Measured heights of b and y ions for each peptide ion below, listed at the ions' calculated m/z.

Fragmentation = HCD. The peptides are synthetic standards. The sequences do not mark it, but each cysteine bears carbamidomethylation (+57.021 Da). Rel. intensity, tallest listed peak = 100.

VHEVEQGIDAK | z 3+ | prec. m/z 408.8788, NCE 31
147.1128, 46 y1+
218.1499, 68 y2+
237.1346, 44 b2+
333.1768, 58 y3+
366.1772, 100 b3+
446.2609, 8 y4+
465.2456, 50 b4+
503.2824, 64 y5+
594.2882, 29 b5+
631.3409, 10 y6+
779.3682, 7 b7+

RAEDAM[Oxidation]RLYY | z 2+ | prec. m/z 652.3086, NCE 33
182.0812, 20 y1+
228.1455, 3 b2+
345.1445, 19 y2+
345.6474, 7 b6++
357.1881, 19 b3+
423.6980, 14 b7++
472.2150, 100 b4+
480.2400, 4 b8++
543.2521, 20 b5+
561.7717, 17 b9++
614.3297, 9 y4+
832.4022, 22 y6+

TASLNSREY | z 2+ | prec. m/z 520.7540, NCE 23
173.0921, 72 b2+
182.0812, 8 y1+
260.1241, 18 b3+
311.1237, 2 y2+
334.6536, 1 y5++
365.6957, 1 b7++
373.2082, 5 b4+
391.1956, 2 y6++
430.2170, 7 b8++
434.7116, 21 y7++
467.2249, 5 y3+
470.2302, 7 y8++
487.2511, 3 b5+
554.2569, 18 y4+
574.2831, 1 b6+
668.2998, 55 y5+
730.3842, 4 b7+
781.3839, 20 y6+
859.4268, 5 b8+
868.4159, 100 y7+
939.4531, 4 y8+

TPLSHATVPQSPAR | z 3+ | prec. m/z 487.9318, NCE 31
175.1190, 26 y1+
199.1077, 13 b2+
246.1561, 4 y2+
304.1635, 14 b6++
328.1797, 99 y6++
343.2088, 19 y3+
354.6874, 17 b7++
430.2408, 55 y4+
532.2858, 20 y10++
536.2827, 10 b5+
558.2994, 28 y5+
575.8018, 6 y11++
607.3198, 14 b6+
632.3439, 14 y12++
655.3522, 100 y6+
680.8702, 12 y13++
708.3675, 18 b7+
807.4359, 17 b8+

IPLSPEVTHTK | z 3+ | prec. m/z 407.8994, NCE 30
147.1128, 8 y1+
193.1133, 4 y3++
211.1441, 79 b2+
243.6372, 9 y4++
248.1605, 26 y2+
293.1714, 9 y5++
324.2282, 3 b3+
385.2194, 35 y3+
406.2191, 100 y7++
411.2602, 16 b4+
449.7351, 43 y8++
486.2671, 74 y4+
506.2771, 7 y9++
508.3130, 1 b5+
554.8035, 14 y10++
585.3355, 48 y5+
637.3555, 11 b6+
714.3781, 24 y6+
811.4308, 72 y7+
898.4629, 65 y8+
1011.5469, 16 y9+

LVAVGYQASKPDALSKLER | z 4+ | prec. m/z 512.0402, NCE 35
175.1190, 22 y1+
213.1598, 75 b2+
249.1571, 1 y6+++
273.1739, 2 y4++
284.1969, 18 b3+
304.1616, 4 y2+
316.6899, 8 y5++
373.2320, 4 y6++
408.7505, 17 y7++
415.2383, 3 y11+++
417.2456, 13 y3+
466.2640, 3 y8++
481.6036, 8 y13+++
514.7904, 32 y9++
535.9580, 18 y14+++
554.9651, 50 y15+++
578.8379, 16 y10++
587.9880, 29 y16+++
611.6670, 17 y17+++
615.3299, 2 b12++
622.3539, 23 y11++
632.3726, 28 y5+
657.8724, 53 y12++
707.3904, 2 b14++
721.9017, 34 y13++
745.4567, 5 y6+
803.4334, 14 y14++
816.4938, 12 y7+
831.9441, 100 y15++
881.4783, 9 y16++
916.9969, 2 y17++
931.5208, 3 y8+
1028.5735, 57 y9+
1156.6685, 4 y10+
1243.7004, 6 y11+
1314.7375, 3 y12+

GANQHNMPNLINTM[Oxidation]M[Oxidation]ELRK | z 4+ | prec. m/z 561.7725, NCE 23
129.0659, 10 b2+
147.1128, 2 y1+
243.1088, 3 b3+
377.1585, 15 b7++
389.8669, 2 y9+++
425.6849, 3 b8++
427.5616, 2 y10+++
470.7332, 3 y7++
482.7063, 7 b9++
497.9268, 82 y12+++
527.7546, 45 y8++
539.2484, 22 b10++
541.6069, 2 y13+++
584.2966, 73 y9++
622.2692, 10 b6+
625.3076, 2 y15+++
640.8387, 35 y10++
667.9938, 8 y16+++
697.8602, 32 y11++
703.3357, 7 b13++
706.0081, 61 y17+++
746.3865, 100 y12++
753.3097, 36 b7+
937.4577, 10 y15++
964.4054, 3 b9+

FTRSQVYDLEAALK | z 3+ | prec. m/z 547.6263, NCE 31
147.1128, 14 y1+
260.1969, 17 y2+
310.6612, 13 b5++
322.7025, 4 y6++
331.2340, 11 y3+
360.1954, 9 b6++
402.2711, 35 y4+
405.2245, 3 b3+
461.7477, 3 y8++
492.2565, 7 b4+
531.3137, 38 y5+
620.3038, 100 b10++
620.3151, 100 b5+
644.3978, 46 y6+
696.8777, 9 y12++
719.3835, 93 b6+
747.4016, 20 y13++
759.4247, 91 y7+
882.4468, 8 b7+
922.4880, 60 y8+
997.4738, 27 b8+